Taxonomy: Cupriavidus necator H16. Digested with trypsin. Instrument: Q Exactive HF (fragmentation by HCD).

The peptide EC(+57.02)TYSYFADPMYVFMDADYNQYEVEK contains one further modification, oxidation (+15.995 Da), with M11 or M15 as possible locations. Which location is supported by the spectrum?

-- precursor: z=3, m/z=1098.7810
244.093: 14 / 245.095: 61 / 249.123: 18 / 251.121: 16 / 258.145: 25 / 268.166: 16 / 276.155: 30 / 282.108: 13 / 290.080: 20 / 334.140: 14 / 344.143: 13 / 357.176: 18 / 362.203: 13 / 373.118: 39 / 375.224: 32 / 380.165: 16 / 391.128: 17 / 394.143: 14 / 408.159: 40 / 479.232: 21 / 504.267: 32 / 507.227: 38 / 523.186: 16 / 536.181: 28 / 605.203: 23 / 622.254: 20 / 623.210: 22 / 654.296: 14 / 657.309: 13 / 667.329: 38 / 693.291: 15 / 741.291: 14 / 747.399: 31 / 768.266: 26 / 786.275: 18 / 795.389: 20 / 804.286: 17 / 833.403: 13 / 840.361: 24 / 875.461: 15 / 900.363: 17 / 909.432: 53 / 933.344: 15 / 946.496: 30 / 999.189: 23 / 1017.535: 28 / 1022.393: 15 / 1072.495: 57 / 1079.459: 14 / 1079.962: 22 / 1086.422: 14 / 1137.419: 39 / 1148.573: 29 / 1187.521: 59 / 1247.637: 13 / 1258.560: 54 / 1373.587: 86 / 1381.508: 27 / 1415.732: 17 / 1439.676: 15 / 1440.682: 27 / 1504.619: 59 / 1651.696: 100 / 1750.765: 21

A modification at M11 accounts for b_11 at 1381.508, y_12 at 1504.619 and y_13 at 1651.696, whereas one at M15 does not. The site of modification is M11; the peptide is EC(+57.02)TYSYFADPM(+15.99)YVFMDADYNQYEVEK.

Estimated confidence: secure
Peak labels:
  276.155 y_2
  375.224 y_3
  504.267 y_4
  667.329 y_5
  795.389 y_6
  909.432 y_7
  1072.495 y_8
  1187.521 y_9
  1258.560 y_10
  1373.587 y_11
  1504.619 y_12
  1651.696 y_13
  1750.765 y_14
  1079.459 y_17 2+
  290.080 b_2
  391.128 b_3
  804.286 b_6
  1022.393 b_8
  1137.419 b_9
  1381.508 b_11
  258.145 y_2-H2O
  373.118 b_3-H2O
  536.181 b_4-H2O
  623.210 b_5-H2O
  786.275 b_6-H2O
  933.344 b_7-H2O
  245.095 int PM(+15.99)
  334.140 int FAD
  394.143 int FMD
  408.159 int PM(+15.99)Y
  507.227 int PM(+15.99)YV
  523.186 int DPM(+15.99)Y
  654.296 int PM(+15.99)YVF
  1079.962 y_17 2+ isotope